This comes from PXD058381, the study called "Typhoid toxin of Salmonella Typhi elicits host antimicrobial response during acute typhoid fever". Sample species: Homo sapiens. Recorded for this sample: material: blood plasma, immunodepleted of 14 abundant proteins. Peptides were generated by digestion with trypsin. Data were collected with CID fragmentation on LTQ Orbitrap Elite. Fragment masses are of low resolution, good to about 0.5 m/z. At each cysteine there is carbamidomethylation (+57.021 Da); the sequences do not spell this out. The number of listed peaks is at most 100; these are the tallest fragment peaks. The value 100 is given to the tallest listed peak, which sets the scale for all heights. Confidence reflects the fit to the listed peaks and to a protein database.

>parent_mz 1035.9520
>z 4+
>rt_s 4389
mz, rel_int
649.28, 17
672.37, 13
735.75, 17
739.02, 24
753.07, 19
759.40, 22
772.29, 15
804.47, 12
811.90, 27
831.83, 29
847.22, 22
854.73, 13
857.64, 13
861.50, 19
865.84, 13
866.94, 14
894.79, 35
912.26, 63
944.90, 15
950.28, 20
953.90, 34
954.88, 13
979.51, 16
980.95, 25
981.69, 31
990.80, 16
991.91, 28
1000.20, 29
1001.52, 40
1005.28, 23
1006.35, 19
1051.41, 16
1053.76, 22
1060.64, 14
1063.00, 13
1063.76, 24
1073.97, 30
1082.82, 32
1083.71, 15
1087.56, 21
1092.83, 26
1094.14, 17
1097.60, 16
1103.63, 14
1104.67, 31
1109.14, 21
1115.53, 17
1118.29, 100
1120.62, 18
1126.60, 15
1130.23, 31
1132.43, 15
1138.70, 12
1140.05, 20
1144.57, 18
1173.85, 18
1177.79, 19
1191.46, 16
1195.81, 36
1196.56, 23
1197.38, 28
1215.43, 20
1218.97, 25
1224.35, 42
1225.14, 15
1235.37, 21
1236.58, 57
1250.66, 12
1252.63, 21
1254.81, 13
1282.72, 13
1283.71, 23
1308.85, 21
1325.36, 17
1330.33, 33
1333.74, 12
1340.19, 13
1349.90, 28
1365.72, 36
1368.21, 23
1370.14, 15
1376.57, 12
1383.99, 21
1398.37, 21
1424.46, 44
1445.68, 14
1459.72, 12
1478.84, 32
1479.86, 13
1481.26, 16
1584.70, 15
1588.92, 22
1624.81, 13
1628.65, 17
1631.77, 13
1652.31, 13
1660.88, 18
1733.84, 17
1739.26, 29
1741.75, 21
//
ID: QLYDHMIDDSMICAGNLQKPGQDTCQGDSGGPLTCEK via the M+1 peak
Confidence in the match: about even, 40%
Other contenders: QLYDHMIDDSMICAGN(+0.98)LQKPGQDTCQGDSGGPLTCEK [less likely, 15%]
Precursor neutral mass: 4139.779 Da (M+1 peak)
Ion assignments under the best match: y7 (804.47), b13(2+) (811.90), y8 (861.50), y18(2+) (953.90), b18(2+) (1053.76), y11 (1120.62), y21(2+) (1138.70), y22(2+) (1195.81), y23(2+) (1224.35), y15 (1624.81)